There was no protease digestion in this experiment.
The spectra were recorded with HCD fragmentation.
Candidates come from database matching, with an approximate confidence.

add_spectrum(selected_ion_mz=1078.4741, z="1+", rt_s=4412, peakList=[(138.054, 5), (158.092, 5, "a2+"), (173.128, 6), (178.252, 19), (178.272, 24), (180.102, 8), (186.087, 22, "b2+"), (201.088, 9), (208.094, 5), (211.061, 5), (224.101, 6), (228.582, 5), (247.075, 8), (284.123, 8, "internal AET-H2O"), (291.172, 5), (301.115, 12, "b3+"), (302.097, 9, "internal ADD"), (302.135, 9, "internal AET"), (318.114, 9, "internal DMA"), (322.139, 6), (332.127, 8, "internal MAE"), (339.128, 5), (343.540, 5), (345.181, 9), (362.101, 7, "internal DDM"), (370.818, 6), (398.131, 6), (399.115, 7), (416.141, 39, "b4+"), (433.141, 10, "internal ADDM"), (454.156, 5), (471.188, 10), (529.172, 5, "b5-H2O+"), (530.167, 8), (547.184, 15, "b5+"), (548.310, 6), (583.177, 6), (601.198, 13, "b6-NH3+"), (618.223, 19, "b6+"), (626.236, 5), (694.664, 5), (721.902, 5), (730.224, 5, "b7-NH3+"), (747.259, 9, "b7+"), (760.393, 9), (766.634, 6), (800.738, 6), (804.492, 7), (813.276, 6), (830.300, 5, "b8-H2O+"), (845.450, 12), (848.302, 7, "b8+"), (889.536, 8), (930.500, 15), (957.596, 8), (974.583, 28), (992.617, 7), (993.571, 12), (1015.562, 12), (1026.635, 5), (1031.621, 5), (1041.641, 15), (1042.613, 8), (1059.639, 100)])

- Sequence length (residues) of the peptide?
  The peptide is 10 residues long.

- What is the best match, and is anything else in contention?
  NADDMAETVL 99%

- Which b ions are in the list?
  b2, b3, b4, b5, b6, b7 and b8.

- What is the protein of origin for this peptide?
  Cytoplasmic tRNA 2-thiolation protein 1 (CTU1, Q7Z7A3), residues 172 to 181.